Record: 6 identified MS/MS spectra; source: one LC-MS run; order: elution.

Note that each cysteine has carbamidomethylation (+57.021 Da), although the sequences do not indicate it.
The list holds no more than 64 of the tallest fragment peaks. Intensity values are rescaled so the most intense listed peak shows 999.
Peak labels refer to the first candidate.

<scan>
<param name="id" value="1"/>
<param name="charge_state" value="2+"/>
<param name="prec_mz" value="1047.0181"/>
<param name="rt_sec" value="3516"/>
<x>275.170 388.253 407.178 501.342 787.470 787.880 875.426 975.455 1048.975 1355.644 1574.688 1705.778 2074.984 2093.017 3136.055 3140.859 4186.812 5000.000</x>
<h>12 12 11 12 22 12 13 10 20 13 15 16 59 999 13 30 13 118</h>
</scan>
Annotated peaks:
275.170	y2 +QK
388.253	y3 +I
501.342	y4 +L
787.470	y7 +QSA
1355.644	y12
407.178	b3 +FMQ
875.426	b7
1705.778	b15
1574.688	b14-H2O
2093.017	prec
Candidate: FMQLFAHNDSDQSALIQK
Match probability: 90%
Modifications: none
Error: +8.1 ppm

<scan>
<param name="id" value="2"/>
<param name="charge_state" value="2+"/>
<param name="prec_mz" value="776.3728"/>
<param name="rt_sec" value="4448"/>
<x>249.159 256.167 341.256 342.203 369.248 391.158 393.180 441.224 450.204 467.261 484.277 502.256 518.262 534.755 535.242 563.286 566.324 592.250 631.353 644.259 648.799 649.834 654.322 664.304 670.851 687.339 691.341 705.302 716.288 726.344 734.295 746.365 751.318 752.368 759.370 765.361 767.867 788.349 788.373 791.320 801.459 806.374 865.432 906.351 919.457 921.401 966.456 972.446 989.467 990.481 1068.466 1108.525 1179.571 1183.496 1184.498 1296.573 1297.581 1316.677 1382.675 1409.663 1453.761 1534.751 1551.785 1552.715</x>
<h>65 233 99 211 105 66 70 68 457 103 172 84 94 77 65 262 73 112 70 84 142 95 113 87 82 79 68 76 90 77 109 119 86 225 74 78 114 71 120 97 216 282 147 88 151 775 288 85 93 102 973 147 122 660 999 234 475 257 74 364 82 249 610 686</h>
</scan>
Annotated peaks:
393.180	y3 +DMK
450.204	y4 +G
563.286	y5 +I
691.341	y6 +Q
806.374	y7 +D
921.401	y8 +D
1068.466	y9 +F
1183.496	y10 +D
592.250	y10 2+
1296.573	y11 +L
648.799	y11 2+
1409.663	y12 +L
256.167	b3 +AAL
369.248	b4 +L
484.277	b5 +D
631.353	b6 +F
746.365	b7 +D
989.467	b9 +DQ
788.349	y7-H2O
972.446	b9-NH3
341.256	a4
767.867	prec-NH3 2+
342.203	internal LLD
Candidate: AALLDFDDQIGDMK
Match probability: 99%
Modifications: none
Error: +1.5 ppm

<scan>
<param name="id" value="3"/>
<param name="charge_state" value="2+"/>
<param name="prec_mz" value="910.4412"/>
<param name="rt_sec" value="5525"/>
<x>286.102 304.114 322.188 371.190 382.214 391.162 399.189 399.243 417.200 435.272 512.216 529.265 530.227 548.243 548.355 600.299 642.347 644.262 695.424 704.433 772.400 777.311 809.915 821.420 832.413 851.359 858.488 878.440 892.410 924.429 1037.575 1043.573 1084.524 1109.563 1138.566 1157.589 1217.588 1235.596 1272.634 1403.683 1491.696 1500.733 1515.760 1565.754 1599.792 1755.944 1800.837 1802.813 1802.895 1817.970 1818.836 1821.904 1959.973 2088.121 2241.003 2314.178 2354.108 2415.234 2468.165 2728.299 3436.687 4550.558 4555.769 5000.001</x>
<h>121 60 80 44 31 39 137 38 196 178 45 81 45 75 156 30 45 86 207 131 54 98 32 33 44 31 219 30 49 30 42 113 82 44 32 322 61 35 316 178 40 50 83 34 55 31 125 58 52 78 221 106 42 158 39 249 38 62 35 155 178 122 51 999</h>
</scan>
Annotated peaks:
322.188	y2 +FR
435.272	y3 +L
548.355	y4 +L
695.424	y5 +F
858.488	y6 +Y
1043.573	y8 +GQ
1272.634	y10 +ND
1403.683	y11 +M
304.114	b3 +DST
417.200	b4 +L
548.243	b5 +M
777.311	b7 +ND
1599.792	y13-H2O
286.102	b3-H2O
399.189	b4-H2O
530.227	b5-H2O
Candidate: DSTLMNDGQYFLLFR
Match probability: 99%
Modifications: none
Error: +3.7 ppm

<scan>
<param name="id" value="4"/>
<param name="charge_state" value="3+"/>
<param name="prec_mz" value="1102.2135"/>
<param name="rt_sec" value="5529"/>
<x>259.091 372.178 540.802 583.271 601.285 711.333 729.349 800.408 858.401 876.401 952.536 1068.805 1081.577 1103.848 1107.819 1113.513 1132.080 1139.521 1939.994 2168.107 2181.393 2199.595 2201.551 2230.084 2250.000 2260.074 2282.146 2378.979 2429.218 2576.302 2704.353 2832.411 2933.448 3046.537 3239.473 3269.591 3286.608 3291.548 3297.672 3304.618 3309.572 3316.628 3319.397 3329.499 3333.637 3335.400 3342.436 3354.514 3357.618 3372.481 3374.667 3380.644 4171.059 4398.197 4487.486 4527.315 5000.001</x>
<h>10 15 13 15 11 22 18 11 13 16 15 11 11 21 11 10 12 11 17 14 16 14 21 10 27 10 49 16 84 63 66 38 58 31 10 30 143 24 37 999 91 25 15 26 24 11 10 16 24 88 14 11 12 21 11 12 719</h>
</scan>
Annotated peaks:
952.536	y8
540.802	y9 2+ +Q
1939.994	y16
2168.107	y18 +EV
2282.146	y19 +N
2429.218	y20 +F
2576.302	y21 +F
2704.353	y22 +Q
2832.411	y23 +Q
2933.448	y24 +T
3046.537	y25 +I
259.091	b2 +EE
372.178	b3 +I
601.285	b5 +TQ
729.349	b6 +Q
876.401	b7 +F
583.271	b5-H2O
711.333	b6-H2O
858.401	b7-H2O
3304.618	prec
Candidate: EEITQQFFNEVDLLNEQFQPEQVRPAR
Match probability: 90%
Modifications: none
Error: +0.8 ppm

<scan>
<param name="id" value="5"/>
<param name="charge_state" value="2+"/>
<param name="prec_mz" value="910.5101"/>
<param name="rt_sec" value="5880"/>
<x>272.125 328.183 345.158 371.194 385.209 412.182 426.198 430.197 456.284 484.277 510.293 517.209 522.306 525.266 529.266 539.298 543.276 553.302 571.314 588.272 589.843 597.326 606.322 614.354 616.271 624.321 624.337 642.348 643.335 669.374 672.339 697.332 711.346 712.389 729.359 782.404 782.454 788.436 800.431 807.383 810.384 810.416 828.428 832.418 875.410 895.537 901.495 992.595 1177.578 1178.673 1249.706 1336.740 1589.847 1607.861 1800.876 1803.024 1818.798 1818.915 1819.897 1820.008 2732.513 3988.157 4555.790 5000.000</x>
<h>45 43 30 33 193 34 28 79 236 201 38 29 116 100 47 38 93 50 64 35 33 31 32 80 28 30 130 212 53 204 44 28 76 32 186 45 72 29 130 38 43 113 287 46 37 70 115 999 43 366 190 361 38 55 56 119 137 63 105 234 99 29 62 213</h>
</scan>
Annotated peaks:
522.306	y4
669.374	y5 +F
782.454	y6 +I
895.537	y7 +L
992.595	y8 +P
1178.673	y9 +W
589.843	y9 2+
1249.706	y10 +A
1336.740	y11 +S
1607.861	y14 +DGV
328.183	b3 +LVD
385.209	b4 +G
484.277	b5 +V
571.314	b6 +S
642.348	b7 +A
828.428	b8 +W
1589.847	y14-H2O
553.302	b6-H2O
624.337	b7-H2O
810.416	b8-H2O
456.284	a5
614.354	a7
800.431	a8
901.495	prec-H2O 2+
1820.008	prec
272.125	internal VDG
345.158	internal SAW
371.194	internal VDGV
Candidate: LVDGVSAWPLIFYALR
Match probability: 99%
Modifications: none
Error: +1.3 ppm

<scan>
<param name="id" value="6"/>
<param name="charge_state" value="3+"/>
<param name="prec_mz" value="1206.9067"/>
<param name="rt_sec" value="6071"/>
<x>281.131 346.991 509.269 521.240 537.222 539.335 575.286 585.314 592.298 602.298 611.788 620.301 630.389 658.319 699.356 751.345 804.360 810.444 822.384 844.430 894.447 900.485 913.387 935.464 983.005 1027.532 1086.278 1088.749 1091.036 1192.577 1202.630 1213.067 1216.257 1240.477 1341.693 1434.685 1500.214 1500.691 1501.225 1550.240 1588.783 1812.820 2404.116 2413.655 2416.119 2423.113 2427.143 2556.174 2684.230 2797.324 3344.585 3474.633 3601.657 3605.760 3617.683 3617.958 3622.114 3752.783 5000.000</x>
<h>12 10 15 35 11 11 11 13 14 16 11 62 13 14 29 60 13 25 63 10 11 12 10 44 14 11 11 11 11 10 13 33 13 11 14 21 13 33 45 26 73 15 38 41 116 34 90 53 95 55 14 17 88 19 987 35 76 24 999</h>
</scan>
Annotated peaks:
539.335	y5
699.356	y6 +C
1027.532	y9 +TNL
1588.783	y14
844.430	y15 2+ +V
2427.143	y21
2556.174	y22 +E
2684.230	y23 +Q
2797.324	y24 +L
1434.685	y25 2+ +A
1500.214	y26 2+ +M
521.240	b5
620.301	b6 +V
751.345	b7 +M
822.384	b8 +A
935.464	b9 +L
1192.577	b11 +QE
602.298	b6-H2O
804.360	b8-H2O
Candidate: FQSSAVMALQESCESYLVGLFEDTNLCAIHAK
Match probability: 90%
Modifications: only the fixed ones
Error: +3.9 ppm

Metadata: Biological source: Adineta vaga. Bdelloid rotifer Adineta vaga was exposed to X-ray radiation and its soluble proteome was compared with non-irradiated animals at several times after irradiation. The aim was to find proteins induced by ionizing radiation, such as a horizontally acquired DNA ligase. enzyme=trypsin. Run on timsTOF Pro.